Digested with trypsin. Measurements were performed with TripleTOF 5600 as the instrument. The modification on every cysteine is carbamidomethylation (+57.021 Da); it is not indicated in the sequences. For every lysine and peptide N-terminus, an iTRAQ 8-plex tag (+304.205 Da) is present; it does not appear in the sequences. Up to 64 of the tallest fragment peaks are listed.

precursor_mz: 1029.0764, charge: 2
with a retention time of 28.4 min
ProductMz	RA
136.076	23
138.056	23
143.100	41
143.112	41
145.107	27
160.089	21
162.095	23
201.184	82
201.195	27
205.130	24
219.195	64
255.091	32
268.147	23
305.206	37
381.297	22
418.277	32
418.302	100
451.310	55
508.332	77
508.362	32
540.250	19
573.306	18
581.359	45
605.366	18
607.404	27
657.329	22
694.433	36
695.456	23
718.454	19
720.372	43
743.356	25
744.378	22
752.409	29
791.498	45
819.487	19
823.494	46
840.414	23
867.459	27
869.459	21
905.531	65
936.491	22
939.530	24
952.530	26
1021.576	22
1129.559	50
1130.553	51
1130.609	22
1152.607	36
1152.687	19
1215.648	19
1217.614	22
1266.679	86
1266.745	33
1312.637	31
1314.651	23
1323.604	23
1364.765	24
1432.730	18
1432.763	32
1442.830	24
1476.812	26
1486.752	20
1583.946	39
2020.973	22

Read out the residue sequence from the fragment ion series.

Converting the precursor at m/z 1029.0764 (2+) to neutral mass gives 2056.138 Da.

Start at 19.018 (water plus a proton) and follow the y series from the C-terminus:
y1 451.310: +432.292 = K(+304.21)
y2 508.332: +57.022 = G
y3 607.404: +99.072 = V
y5 791.498: +184.094 = possibly P + S
y6 905.531: +114.033 = N
y 1476.812: +571.281 = unidentified residues
Last y ion to MH+: 580.33 = possibly E + F, or L/I + Y, after taking off the terminal +304.21

b-ion ladder, read starting at the N-terminus, from a single proton (1.007):
b1 418.302: +417.295 = L/I with the terminal +304.21
b2 581.359: +163.057 = Y
b3 694.433: +113.074 = L/I
b4 823.494: +129.061 = E
b5 952.530: +129.036 = E
b 1266.679: +314.149 = possibly Q + W

Given the precursor mass, the b ion at 952.530 and the y ion at 905.531 break bonds that are 200.09 apart: possibly A + E

Putting the steps together: LYLEE<200.09>N<184.094>VGK. This is not a full sequence. I and L are not distinguished.

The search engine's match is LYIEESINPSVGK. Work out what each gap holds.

SI weighs 200.116, for the gap of 200.09.
PS weighs 184.085, for the gap of 184.094.
The whole peptide comes to 2056.167 Da, against 2056.138 measured.

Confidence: 0.99
Assigned peaks: 136.08 = imm Y; 305.21 = whole tag; 418.30 = b1; 451.31 = y1; 508.33 = y2; 581.36 = b2; 607.40 = y3; 694.43 = b3; 791.50 = y5; 823.49 = b4; 905.53 = y6; 952.53 = b5; 1021.58 = b6-H2O; 1152.61 = b7; 1217.61 = y9-NH3; 1266.68 = b8; 1432.76 = b10-H2O; 1476.81 = y11